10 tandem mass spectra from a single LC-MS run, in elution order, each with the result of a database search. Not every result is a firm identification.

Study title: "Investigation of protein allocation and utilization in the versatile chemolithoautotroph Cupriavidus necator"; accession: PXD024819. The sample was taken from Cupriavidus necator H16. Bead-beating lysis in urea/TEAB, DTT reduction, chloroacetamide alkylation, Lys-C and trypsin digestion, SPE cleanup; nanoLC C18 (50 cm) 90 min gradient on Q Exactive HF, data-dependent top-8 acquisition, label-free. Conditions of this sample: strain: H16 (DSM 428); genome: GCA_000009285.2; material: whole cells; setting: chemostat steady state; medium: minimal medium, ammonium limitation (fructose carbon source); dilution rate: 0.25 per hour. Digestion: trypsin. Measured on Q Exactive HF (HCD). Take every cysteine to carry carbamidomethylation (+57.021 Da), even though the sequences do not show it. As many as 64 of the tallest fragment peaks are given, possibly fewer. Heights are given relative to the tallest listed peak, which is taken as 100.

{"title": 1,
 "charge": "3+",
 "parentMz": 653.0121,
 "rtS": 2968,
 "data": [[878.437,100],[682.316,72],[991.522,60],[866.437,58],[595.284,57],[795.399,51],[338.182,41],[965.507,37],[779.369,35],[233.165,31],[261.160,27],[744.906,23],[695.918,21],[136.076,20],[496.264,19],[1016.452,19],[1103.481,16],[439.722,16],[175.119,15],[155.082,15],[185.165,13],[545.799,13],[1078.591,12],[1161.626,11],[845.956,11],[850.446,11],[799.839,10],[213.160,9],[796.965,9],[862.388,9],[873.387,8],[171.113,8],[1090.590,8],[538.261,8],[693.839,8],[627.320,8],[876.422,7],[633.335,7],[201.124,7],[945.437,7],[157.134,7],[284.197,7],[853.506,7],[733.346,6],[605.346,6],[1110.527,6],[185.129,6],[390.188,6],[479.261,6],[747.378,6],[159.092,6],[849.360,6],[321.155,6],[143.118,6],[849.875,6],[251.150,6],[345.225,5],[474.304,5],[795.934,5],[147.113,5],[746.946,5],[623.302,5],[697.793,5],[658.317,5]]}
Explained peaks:
175.12: y(1)
338.18: y(2)
538.26: y(4)
595.28: y(5)
682.32: y(6)
795.40: y(7)
866.44: y(8)
965.51: y(9)
1078.59: y(10)
251.15: b(2)
479.26: b(4)
779.37: b(7)
390.19: b(7)^2
878.44: b(8)
439.72: b(8)^2
991.52: b(9)
496.26: b(9)^2
1090.59: b(10)
545.80: b(10)^2
1161.63: b(11)
321.16: y(2)-NH3
850.45: a(8)
143.12: VA-CO internal
157.13: AL-CO internal
171.11: VA internal
185.13: AL internal
185.17: VI-CO internal
201.12: LS internal
213.16: VI internal
284.20: IVA internal
136.08: imm Y
ID: HLIDQDGVIVALSGAEYR with an M+1 precursor
Confidence: 50%
Could also be: HLIDQDGVLVALSGAEYR with an M+1 precursor (50%)
These differ only by I and L, which have the same mass.

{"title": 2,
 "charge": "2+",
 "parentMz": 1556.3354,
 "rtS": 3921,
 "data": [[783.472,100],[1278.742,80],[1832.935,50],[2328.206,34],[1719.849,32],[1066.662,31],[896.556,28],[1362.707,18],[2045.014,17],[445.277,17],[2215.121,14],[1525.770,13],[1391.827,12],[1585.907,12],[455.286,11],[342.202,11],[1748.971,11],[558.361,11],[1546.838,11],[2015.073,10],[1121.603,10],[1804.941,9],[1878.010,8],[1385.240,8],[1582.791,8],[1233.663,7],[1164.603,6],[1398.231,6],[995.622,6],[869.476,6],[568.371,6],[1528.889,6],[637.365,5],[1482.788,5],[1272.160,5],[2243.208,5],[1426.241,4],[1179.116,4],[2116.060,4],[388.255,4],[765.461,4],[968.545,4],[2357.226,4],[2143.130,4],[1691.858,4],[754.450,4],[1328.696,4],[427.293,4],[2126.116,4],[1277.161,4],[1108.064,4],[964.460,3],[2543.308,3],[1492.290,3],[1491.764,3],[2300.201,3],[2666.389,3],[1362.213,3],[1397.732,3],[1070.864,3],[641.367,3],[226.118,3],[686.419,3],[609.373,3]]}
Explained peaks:
388.26: y(4)
445.28: y(5)
558.36: y(6)
686.42: y(7)
783.47: y(8)
896.56: y(9)
995.62: y(10)
1066.66: y(11)
1278.74: y(13)
1391.83: y(14)
1528.89: y(15)
1585.91: y(16)
1748.97: y(17)
1878.01: y(18)
2015.07: y(19)
2143.13: y(20)
1121.60: y(21)^2
2357.23: y(22)
1179.12: y(22)^2
2543.31: y(23)
1272.16: y(23)^2
1328.70: y(24)^2
1385.24: y(25)^2
342.20: b(3)
455.29: b(4)
568.37: b(5)
754.45: b(6)
869.48: b(7)
968.55: b(8)
1233.66: b(10)
1362.71: b(11)
1525.77: b(12)
1582.79: b(13)
1719.85: b(14)
1832.94: b(15)
2045.01: b(17)
2116.06: b(18)
2215.12: b(19)
1108.06: b(19)^2
2328.21: b(20)
1164.60: b(20)^2
1277.16: b(22)^2
2666.39: b(23)
1362.21: b(24)^2
1397.73: b(25)^2
1426.24: b(26)^2
1482.79: b(27)^2
2126.12: y(20)-NH3
427.29: a(4)
1691.86: a(14)
1804.94: a(15)
2300.20: a(20)
1546.84: precursor-H2O^2
226.12: PQ internal
1398.23: b(25)^2+i
ID: LIDILWDVQHEYGHIPDAVLPQLGAGLK with an M+1 precursor
Confidence: 99%
Could also be: none found
Chemical formula: C145H224N36O40; Theoretical neutral mass: 3109.6601 Da; Stretches of unproven order: L1-D3, P16-D17

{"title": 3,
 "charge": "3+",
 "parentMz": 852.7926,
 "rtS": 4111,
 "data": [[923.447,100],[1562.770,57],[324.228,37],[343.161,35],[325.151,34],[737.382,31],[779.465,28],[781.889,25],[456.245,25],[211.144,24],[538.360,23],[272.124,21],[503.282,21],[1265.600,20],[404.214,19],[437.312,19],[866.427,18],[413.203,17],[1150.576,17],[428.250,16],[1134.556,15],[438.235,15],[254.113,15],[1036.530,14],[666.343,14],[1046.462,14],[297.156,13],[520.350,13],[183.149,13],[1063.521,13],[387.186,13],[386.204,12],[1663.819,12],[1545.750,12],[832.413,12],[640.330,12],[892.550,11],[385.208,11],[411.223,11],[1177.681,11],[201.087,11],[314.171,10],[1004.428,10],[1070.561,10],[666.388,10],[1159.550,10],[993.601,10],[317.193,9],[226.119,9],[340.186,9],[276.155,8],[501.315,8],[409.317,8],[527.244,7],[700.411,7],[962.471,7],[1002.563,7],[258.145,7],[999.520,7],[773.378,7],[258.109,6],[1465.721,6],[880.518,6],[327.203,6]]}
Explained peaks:
276.16: y(2)
404.21: y(3)
503.28: y(4)
666.34: y(5)
737.38: y(6)
866.43: y(7)
923.45: y(8)
1036.53: y(9)
1150.58: y(10)
1265.60: y(11)
1465.72: y(13)
1562.77: y(14)
781.89: y(14)^2
1663.82: y(15)
832.41: y(15)^2
201.09: b(2)
272.12: b(3)
343.16: b(4)
456.25: b(5)
666.39: b(7)
779.47: b(8)
892.55: b(9)
993.60: b(10)
1177.68: b(12)
258.15: y(2)-H2O
386.20: y(3)-H2O
387.19: y(3)-NH3
1545.75: y(14)-NH3
773.38: y(14)-NH3^2
254.11: b(3)-H2O
325.15: b(4)-H2O
438.24: b(5)-H2O
428.25: a(5)
183.15: LP-CO internal
211.14: LP internal
258.11: QE internal
324.23: LPL internal
327.20: AAAL internal
413.20: PSLD internal
437.31: LPLL internal
527.24: PSLDN internal
538.36: PLLLT internal
640.33: PSLDNL internal
ID: EAAALPLLLTPSLDNLGEAYVQEK with an M+1 precursor
Confidence: 99%
Could also be: none found
Chemical formula: C115H187N27O38; Theoretical neutral mass: 2554.3530 Da; Stretches of unproven order: E1-A2, P6-L7, E23-K24

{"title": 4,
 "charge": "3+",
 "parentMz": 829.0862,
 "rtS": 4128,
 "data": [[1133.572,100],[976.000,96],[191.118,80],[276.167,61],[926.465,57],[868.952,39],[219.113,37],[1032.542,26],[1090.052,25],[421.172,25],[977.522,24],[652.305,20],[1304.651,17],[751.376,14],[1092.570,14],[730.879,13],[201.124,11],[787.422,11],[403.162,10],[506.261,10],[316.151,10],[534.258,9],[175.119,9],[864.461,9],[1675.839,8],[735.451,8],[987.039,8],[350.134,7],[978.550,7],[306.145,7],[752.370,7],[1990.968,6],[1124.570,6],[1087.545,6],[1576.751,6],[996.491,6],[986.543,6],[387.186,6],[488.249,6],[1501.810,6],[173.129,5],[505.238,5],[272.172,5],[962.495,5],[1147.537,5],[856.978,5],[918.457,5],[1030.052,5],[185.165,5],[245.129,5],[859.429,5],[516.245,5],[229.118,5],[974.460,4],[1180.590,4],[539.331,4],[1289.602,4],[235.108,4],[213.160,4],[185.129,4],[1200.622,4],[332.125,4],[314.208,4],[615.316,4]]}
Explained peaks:
175.12: y(1)
276.17: y(2)
505.24: y(4)
652.31: y(5)
751.38: y(6)
864.46: y(7)
1092.57: y(9)
1304.65: y(11)
730.88: y(12)^2
787.42: y(13)^2
868.95: y(14)^2
926.47: y(15)^2
976.00: y(16)^2
1032.54: y(17)^2
1090.05: y(18)^2
1133.57: y(19)^2
219.11: b(2)
306.15: b(3)
421.17: b(4)
534.26: b(5)
1180.59: b(10)
1124.57: y(19)-H2O^2
403.16: b(4)-H2O
516.25: b(5)-H2O
615.32: b(6)-H2O
191.12: a(2)
506.26: a(5)
185.17: IV-CO internal
201.12: DI-CO internal
213.16: IV internal
229.12: DI internal
235.11: FS internal
316.15: SDI internal
332.13: FSD-H2O internal
350.13: FSD internal
ID: AFSDIVDYLRPDDLLVFNDTR with an M+1 precursor
Confidence: 99%
Could also be: none found
Chemical formula: C112H170N28O36; Theoretical neutral mass: 2483.2333 Da; Stretches of unproven order: A1-F2, P11-D12, D13-L14, N18-D19

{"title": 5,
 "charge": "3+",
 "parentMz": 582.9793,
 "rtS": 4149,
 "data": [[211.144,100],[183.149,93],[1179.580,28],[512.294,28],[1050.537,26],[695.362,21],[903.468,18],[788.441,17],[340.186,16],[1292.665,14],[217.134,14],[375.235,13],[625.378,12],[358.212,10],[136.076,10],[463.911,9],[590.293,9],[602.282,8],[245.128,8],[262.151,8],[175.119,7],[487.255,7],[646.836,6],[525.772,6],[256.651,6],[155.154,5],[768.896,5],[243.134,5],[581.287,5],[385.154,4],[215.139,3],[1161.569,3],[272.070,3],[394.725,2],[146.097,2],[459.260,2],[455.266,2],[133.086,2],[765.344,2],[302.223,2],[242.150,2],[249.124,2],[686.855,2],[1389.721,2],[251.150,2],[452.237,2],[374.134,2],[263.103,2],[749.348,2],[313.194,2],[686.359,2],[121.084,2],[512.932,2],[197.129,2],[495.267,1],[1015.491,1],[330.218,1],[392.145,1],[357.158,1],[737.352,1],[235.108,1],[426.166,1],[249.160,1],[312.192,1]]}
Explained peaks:
175.12: y(1)
262.15: y(2)
375.24: y(3)
512.29: y(4)
256.65: y(4)^2
625.38: y(5)
313.19: y(5)^2
788.44: y(6)
394.73: y(6)^2
903.47: y(7)
452.24: y(7)^2
1050.54: y(8)
525.77: y(8)^2
1179.58: y(9)
590.29: y(9)^2
1292.67: y(10)
646.84: y(10)^2
1389.72: y(11)
695.36: y(11)^2
463.91: y(11)^3
768.90: y(12)^2
512.93: y(12)^3
211.14: b(2)
358.21: b(3)
455.27: b(4)
686.86: b(11)^2
495.27: y(4)-NH3
1161.57: y(9)-H2O
581.29: y(9)-H2O^2
686.36: y(11)-H2O^2
183.15: a(2)
330.22: a(3)
215.14: LE-CO internal
217.13: FP-CO internal
235.11: FD-CO internal
243.13: LE internal
245.13: FP internal
251.15: IH internal
263.10: FD internal
340.19: PLE internal
374.13: EFD-H2O internal
392.15: EFD internal
426.17: FDY internal
487.26: FPLE internal
602.28: PLEFD internal
765.34: PLEFDY internal
136.08: imm Y
ID: (+26)-LAFPLEFDYIHLSR
Confidence: 85%
Could also be: none found
Theoretical neutral mass: 1745.9141 Da; Error: +1.1 ppm; Stretches of unproven order: L1-A2

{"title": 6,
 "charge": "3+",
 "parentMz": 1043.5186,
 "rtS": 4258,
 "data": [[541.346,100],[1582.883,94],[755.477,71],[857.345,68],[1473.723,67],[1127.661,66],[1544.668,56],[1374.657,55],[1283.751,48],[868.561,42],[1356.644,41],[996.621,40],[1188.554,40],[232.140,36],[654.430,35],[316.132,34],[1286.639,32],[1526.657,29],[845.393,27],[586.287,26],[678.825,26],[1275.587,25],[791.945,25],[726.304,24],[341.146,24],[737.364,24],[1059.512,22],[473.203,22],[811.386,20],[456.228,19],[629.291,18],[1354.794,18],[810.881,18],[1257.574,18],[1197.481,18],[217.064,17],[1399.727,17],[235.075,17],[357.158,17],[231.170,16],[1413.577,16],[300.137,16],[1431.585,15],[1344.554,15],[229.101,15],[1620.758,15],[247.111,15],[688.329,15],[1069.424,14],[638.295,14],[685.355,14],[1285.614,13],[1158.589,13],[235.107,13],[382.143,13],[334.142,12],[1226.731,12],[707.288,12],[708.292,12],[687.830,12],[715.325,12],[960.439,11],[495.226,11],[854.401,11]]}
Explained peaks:
232.14: y(2)
541.35: y(5)
654.43: y(6)
755.48: y(7)
868.56: y(8)
996.62: y(9)
1127.66: y(10)
1226.73: y(11)
1283.75: y(12)
1354.79: y(13)
1582.88: y(15)
791.95: y(15)^2
726.30: b(7)
857.35: b(8)
1069.42: b(10)
1197.48: b(11)
1344.55: b(12)
1431.59: b(13)
1544.67: b(14)
708.29: b(7)-H2O
1413.58: b(13)-H2O
707.29: b(13)-H2O^2
1526.66: b(14)-H2O
229.10: MP internal
235.11: FS internal
300.14: PMA internal
341.15: PDQ internal
357.16: PMAG internal
456.23: PMAGV internal
688.33: PDQFSL internal
ID: VAHSDSEMPDQFSLPMAGVMQLTLPLVGR with an M+2 precursor
Confidence: 99%
Could also be: none found
Chemical formula: C136H220N36O42S3; Theoretical neutral mass: 3125.5348 Da; Stretches of unproven order: V1-E7, P9-D10, P15-M16, P25-V27, G28-R29

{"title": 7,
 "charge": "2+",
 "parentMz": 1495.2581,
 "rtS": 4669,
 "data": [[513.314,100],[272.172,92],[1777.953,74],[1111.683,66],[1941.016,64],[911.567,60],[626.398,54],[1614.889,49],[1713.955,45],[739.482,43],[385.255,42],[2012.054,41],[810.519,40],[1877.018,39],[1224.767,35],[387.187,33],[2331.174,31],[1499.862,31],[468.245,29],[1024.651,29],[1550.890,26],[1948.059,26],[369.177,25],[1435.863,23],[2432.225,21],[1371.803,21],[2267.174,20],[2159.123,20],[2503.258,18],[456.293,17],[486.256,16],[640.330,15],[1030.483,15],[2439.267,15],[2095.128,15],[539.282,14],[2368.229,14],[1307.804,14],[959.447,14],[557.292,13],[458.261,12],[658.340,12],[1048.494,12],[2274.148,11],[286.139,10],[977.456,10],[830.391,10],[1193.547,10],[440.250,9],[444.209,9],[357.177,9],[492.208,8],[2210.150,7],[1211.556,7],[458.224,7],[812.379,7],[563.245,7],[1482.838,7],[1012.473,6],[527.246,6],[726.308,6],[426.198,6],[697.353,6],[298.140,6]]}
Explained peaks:
272.17: y(2)
385.26: y(3)
456.29: y(4)
513.31: y(5)
626.40: y(6)
739.48: y(7)
810.52: y(8)
911.57: y(9)
1024.65: y(10)
1111.68: y(11)
1224.77: y(12)
1371.80: y(13)
1499.86: y(14)
1614.89: y(15)
1777.95: y(16)
1941.02: y(17)
2012.05: y(18)
2159.12: y(19)
2274.15: y(20)
2331.17: y(21)
2432.23: y(22)
2503.26: y(23)
286.14: b(3)
387.19: b(4)
486.26: b(5)
557.29: b(6)
658.34: b(7)
830.39: b(9)
977.46: b(10)
1048.49: b(11)
1211.56: b(12)
1307.80: y(13)-CH4SO
1435.86: y(14)-CH4SO
1482.84: y(14)-NH3
1550.89: y(15)-CH4SO
1713.96: y(16)-CH4SO
1877.02: y(17)-CH4SO
1948.06: y(18)-CH4SO
2095.13: y(19)-CH4SO
2210.15: y(20)-CH4SO
2267.17: y(21)-CH4SO
2368.23: y(22)-CH4SO
2439.27: y(23)-CH4SO
369.18: b(4)-H2O
468.25: b(5)-H2O
539.28: b(6)-H2O
640.33: b(7)-H2O
697.35: b(8)-H2O
812.38: b(9)-H2O
959.45: b(10)-H2O
1030.48: b(11)-H2O
1193.55: b(12)-H2O
458.26: a(5)
ID: GLDTVATGDFAYYDQM(ox)LSLTALLGALPR with an M+1 precursor
Confidence: 99%
Could also be: none found
Chemical formula: C134H210N32O43S; Theoretical neutral mass: 2987.4950 Da; Stretches of unproven order: G1-D3, P27-R28

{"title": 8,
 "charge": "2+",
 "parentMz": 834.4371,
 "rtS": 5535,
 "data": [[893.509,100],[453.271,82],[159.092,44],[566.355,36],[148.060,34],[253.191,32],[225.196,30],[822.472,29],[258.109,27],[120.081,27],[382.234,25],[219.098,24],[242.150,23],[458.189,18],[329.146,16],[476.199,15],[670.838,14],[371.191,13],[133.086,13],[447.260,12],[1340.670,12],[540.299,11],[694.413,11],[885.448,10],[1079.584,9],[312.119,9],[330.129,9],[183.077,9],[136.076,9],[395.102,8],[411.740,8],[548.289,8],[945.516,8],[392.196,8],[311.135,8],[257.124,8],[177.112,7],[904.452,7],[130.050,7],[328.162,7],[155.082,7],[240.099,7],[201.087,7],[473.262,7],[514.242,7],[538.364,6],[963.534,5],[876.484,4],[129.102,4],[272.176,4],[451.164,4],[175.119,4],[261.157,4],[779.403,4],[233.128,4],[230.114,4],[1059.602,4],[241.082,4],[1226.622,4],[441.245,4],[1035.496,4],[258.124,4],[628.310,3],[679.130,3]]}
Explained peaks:
148.06: y(1)
219.10: y(2)
476.20: y(4)
253.19: b(2)
382.23: b(3)
453.27: b(4)
566.36: b(5)
694.41: b(6)
822.47: b(7)
893.51: b(8)
1079.58: b(9)
130.05: y(1)-H2O
201.09: y(2)-H2O
330.13: y(3)-H2O
458.19: y(4)-H2O
876.48: b(8)-NH3
225.20: a(2)
538.36: a(5)
230.11: QE-CO internal
240.10: QE-H2O internal
242.15: IQ internal
257.12: QQ internal
258.11: QE internal
258.12: AW internal
311.14: QEA-H2O internal
328.16: QQA internal
329.15: QEA internal
371.19: IQE internal
441.25: AIQQ internal
514.24: QQAW internal
159.09: imm W
ID: (+26)-ILEAIQQAWIQEAE
Confidence: 90%
Could also be: none found
Theoretical neutral mass: 1666.8566 Da; Error: +1.8 ppm; Stretches of unproven order: I1-L2, Q11-E12

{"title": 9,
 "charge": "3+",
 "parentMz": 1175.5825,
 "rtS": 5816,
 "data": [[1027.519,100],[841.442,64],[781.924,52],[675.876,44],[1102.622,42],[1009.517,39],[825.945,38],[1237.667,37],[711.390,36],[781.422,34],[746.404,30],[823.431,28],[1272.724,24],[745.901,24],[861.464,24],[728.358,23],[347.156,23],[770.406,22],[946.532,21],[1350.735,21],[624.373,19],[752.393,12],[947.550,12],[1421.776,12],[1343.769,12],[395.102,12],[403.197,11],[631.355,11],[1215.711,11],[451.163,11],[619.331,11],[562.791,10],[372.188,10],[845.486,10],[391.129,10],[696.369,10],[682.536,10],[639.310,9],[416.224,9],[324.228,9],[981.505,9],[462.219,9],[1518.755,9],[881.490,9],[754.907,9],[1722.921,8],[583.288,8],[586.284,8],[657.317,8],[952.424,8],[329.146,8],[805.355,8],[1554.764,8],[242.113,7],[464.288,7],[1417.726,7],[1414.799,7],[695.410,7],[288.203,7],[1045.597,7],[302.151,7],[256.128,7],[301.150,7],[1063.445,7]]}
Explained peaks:
462.22: y(5)
586.28: b(7)
657.32: b(8)
770.41: b(9)
841.44: b(10)
1027.52: b(11)
1237.67: b(13)
1350.74: b(14)
1421.78: b(15)
256.13: y(3)-H2O
728.36: y(9)-H2O
639.31: b(8)-H2O
752.39: b(9)-H2O
823.43: b(10)-H2O
1009.52: b(11)-H2O
301.15: TGAA internal
324.23: PLL internal
347.16: STAS internal
ID: LGEGTGAALAWPLLASAAAFLN(deam)EM(ox)ATFSGAGVSTASP
Confidence: 60%
Could also be: LGEGTGAALAWPLLASAAAFLNEM(ox)ATFSGAGVSTASP with an M+1 precursor (30%)
Deamidation and a 13C precursor both add about 1 Da.

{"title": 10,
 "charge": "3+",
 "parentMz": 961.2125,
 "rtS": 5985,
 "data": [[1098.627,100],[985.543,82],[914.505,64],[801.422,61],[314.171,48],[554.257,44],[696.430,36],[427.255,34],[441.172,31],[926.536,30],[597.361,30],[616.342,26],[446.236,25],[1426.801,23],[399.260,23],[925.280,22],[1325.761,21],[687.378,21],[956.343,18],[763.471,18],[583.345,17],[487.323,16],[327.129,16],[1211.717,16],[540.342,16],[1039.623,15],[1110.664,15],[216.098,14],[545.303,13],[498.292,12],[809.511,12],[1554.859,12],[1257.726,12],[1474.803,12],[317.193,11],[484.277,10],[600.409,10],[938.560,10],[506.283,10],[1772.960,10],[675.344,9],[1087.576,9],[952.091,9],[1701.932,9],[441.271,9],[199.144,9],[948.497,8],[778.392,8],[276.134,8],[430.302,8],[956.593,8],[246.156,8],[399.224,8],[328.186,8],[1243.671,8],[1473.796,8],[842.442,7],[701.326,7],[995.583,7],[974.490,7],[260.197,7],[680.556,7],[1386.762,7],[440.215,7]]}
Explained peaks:
246.16: y(2)
317.19: y(3)
446.24: y(4)
545.30: y(5)
616.34: y(6)
687.38: y(7)
801.42: y(8)
914.51: y(9)
985.54: y(10)
1098.63: y(11)
1211.72: y(12)
1325.76: y(13)
1426.80: y(14)
1554.86: y(15)
1701.93: y(16)
1772.96: y(17)
199.14: b(2)
314.17: b(3)
427.26: b(4)
540.34: b(5)
597.36: b(6)
696.43: b(7)
809.51: b(8)
938.56: b(9)
995.58: b(10)
399.26: a(4)
216.10: TN internal
276.13: FQ internal
328.19: VDI internal
399.22: DIIG internal
441.27: VDII internal
ID: VVDIIGVIEGIAFQTNILALNAAVEAAR with an M+1 precursor
Confidence: 99%
Could also be: none found
Chemical formula: C130H218N34O39; Theoretical neutral mass: 2879.6120 Da; Stretches of unproven order: A27-R28